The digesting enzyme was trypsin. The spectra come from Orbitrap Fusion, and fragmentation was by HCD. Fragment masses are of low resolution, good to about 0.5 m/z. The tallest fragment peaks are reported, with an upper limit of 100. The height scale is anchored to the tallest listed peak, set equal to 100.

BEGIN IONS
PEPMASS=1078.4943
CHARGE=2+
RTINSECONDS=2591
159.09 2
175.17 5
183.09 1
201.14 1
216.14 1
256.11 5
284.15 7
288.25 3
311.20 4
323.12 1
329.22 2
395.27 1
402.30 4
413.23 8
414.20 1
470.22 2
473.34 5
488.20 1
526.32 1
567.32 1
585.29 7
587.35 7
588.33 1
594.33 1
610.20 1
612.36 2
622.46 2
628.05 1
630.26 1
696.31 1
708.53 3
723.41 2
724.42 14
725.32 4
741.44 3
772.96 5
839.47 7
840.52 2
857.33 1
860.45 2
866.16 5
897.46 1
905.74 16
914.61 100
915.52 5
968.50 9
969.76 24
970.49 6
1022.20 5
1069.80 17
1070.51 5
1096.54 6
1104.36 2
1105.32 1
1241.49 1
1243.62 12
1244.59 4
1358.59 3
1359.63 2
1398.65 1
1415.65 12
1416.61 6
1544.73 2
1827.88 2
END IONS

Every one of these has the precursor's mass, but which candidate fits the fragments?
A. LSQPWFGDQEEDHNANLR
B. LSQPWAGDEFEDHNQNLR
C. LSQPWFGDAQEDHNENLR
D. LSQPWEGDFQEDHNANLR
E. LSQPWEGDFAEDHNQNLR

Candidate D. Per candidate, the matched b and y ions number 17 for A, 14 for B, 13 for C, 24 for D and 19 for E.

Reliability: almost certain
Peak identities:
159.09  W immonium
175.17  y1
201.14  b2
288.25  y2
311.20  b3-H2O
329.22  b3
402.30  y3
473.34  y4
587.35  y5
588.33  y5 isotope
594.33  b5-H2O
612.36  b5
708.53  y12++
723.41  b6-H2O
724.42  y6
725.32  y6 isotope
741.44  b6
772.96  y13++
839.47  y7
840.52  y7 isotope
866.16  y14++
905.74  y15-H2O++
914.61  y15++
968.50  y8
969.76  y16-H2O++
1022.20  y17++
1069.80  precursor-H2O++
1096.54  y9
1243.62  y10
1244.59  y10 isotope
1358.59  y11
1359.63  y11 isotope
1415.65  y12
1416.61  y12 isotope